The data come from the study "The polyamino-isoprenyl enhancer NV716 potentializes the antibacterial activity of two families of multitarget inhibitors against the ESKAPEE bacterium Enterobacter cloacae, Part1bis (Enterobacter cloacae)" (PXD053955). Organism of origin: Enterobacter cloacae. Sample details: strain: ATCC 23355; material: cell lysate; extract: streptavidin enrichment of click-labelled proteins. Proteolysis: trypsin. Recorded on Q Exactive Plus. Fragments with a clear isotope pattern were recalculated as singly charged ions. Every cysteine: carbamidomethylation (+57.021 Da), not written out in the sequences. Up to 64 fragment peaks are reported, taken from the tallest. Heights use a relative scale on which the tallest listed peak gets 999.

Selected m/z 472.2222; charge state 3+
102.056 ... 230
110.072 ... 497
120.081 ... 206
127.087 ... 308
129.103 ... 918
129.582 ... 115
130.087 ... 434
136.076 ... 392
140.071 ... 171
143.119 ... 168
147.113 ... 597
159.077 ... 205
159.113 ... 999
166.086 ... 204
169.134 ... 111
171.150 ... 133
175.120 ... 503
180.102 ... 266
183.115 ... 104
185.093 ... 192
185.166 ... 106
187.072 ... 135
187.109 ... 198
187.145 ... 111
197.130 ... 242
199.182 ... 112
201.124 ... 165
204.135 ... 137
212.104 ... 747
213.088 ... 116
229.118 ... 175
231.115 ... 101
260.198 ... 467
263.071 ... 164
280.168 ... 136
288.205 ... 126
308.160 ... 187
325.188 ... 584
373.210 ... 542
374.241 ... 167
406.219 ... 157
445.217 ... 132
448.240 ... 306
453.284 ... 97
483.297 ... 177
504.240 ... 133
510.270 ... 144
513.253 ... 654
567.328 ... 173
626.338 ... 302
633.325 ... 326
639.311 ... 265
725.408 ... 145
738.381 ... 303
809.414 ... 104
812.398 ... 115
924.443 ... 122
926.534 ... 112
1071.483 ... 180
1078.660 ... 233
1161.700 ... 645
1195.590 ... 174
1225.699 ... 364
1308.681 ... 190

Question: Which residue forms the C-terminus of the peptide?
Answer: K, lysine.

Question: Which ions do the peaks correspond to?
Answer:
102.06	a1
110.07	H immonium
129.10	y1-H2O
130.09	y1-NH3
147.11	y1
187.11	y3^2
213.09	b2-H2O
373.21	y3
510.27	y4
639.31	y5
738.38	y6
809.41	y7
924.44	y8
1071.48	y9

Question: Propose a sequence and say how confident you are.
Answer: ETLM[Oxidation]DAVEHPEK
Match probability: 99%
Competing matches: none found